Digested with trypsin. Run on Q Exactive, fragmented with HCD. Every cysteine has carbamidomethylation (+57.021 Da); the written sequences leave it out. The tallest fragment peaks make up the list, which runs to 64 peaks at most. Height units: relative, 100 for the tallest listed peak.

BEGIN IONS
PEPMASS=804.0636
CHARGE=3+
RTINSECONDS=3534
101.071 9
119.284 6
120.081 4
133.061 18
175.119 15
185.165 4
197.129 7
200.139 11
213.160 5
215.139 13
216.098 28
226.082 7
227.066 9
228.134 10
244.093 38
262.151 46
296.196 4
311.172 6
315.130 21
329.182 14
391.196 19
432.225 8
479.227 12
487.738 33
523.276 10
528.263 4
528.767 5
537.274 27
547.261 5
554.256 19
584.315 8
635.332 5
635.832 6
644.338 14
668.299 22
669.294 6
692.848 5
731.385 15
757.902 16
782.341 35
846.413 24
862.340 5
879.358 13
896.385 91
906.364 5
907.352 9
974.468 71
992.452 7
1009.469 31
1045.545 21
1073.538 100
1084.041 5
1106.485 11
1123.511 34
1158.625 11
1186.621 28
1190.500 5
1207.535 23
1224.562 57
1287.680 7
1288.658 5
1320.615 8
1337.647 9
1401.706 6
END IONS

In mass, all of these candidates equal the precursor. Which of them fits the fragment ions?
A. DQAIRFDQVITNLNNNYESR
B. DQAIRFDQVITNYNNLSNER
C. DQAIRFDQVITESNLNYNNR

Select A (DQAIRFDQVITNLNNNYESR). Matched ions (b and y): 26 for A, 19 for B and 17 for C.

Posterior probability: 99%
Assigned peaks: 175.119 -> y(1) | 262.151 -> y(2) | 391.196 -> y(3) | 554.256 -> y(4) | 668.299 -> y(5) | 782.341 -> y(6) | 896.385 -> y(7) | 1009.469 -> y(8) | 1123.511 -> y(9) | 1224.562 -> y(10) | 1337.647 -> y(11) | 1084.041 -> y(18) 2+ | 244.093 -> b(2) | 315.130 -> b(3) | 584.315 -> b(5) | 731.385 -> b(6) | 846.413 -> b(7) | 974.468 -> b(8) | 487.738 -> b(8) 2+ | 1073.538 -> b(9) | 537.274 -> b(9) 2+ | 1186.621 -> b(10) | 1287.680 -> b(11) | 644.338 -> b(11) 2+ | 1401.706 -> b(12) | 757.902 -> b(13) 2+ | 879.358 -> y(7)-NH3 | 992.452 -> y(8)-NH3 | 1106.485 -> y(9)-NH3 | 1207.535 -> y(10)-NH3 | 1320.615 -> y(11)-NH3 | 226.082 -> b(2)-H2O | 227.066 -> b(2)-NH3 | 479.227 -> b(8)-NH3 2+ | 528.263 -> b(9)-H2O 2+ | 635.332 -> b(11)-H2O 2+ | 692.848 -> b(12)-NH3 2+ | 216.098 -> a(2) | 1045.545 -> a(9) | 1158.625 -> a(10) | 185.165 -> internal-VI-CO | 197.129 -> internal-IT-H2O | 200.139 -> internal-QV-CO | 213.160 -> internal-VI | 215.139 -> internal-IT | 228.134 -> internal-QV | 311.172 -> internal-ITN-H2O | 329.182 -> internal-ITN | 547.261 -> internal-RFDQ | 101.071 -> imm(Q) | 120.081 -> imm(F) | 528.767 -> b(9)-H2O 2+ M+1 | 635.832 -> b(11)-H2O 2+ M+1